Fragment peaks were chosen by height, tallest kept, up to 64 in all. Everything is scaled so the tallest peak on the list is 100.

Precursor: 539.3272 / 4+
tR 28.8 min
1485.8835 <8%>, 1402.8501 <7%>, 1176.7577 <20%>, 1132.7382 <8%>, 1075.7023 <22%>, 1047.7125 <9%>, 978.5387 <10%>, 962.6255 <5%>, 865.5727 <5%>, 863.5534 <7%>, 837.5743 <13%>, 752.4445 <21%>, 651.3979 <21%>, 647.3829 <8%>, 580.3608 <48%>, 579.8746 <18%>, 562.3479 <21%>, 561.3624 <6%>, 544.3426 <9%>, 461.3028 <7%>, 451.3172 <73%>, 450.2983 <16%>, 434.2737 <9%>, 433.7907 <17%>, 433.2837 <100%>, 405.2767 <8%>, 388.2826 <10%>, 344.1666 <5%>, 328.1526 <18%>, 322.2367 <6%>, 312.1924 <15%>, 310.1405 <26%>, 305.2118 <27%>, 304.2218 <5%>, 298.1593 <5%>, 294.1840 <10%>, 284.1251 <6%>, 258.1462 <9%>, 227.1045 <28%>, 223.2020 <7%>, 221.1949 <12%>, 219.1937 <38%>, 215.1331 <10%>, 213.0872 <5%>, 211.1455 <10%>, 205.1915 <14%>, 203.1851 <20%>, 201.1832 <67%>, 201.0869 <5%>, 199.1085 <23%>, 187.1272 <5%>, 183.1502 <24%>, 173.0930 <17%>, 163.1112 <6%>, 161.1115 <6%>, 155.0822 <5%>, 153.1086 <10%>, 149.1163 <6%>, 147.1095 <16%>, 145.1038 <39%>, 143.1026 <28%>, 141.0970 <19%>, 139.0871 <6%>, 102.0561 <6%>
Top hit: (itraq8)-QK(itraq8)PITPETAEK(itraq8)
Confidence: 0.99
Calculated monoisotopic mass: 2153.2824 Da
Precursor mass error: -1.3 ppm
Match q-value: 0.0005
Taxon: Homo sapiens
Observed mass: 2153.280 Da
Residues whose order the peaks leave open: Q1-K2, P6-E7
Annotated peaks: y1 (451.3172), y2 (580.3608), y3 (651.3979), y4 (752.4445), y6 (978.5387), b2 (865.5727), b3 (962.6255), b4 (1075.7023), b5 (1176.7577), b7 (1402.8501), y2-H2O (562.3479), b5-H2O^2 (579.8746), b8-H2O (1485.8835), a1 (405.2767), a2 (837.5743), a4 (1047.7125), TPE-H2O internal (310.1405), PIT internal (312.1924), TPE internal (328.1526), E immonium (102.0561), intact tag (305.2118)

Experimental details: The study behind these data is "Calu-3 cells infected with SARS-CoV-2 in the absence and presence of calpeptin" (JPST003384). This one is from Homo sapiens. Recorded for this sample: strain: Calu-3; material: cells. The digesting enzyme was trypsin. The mass spectrometer was TripleTOF 5600.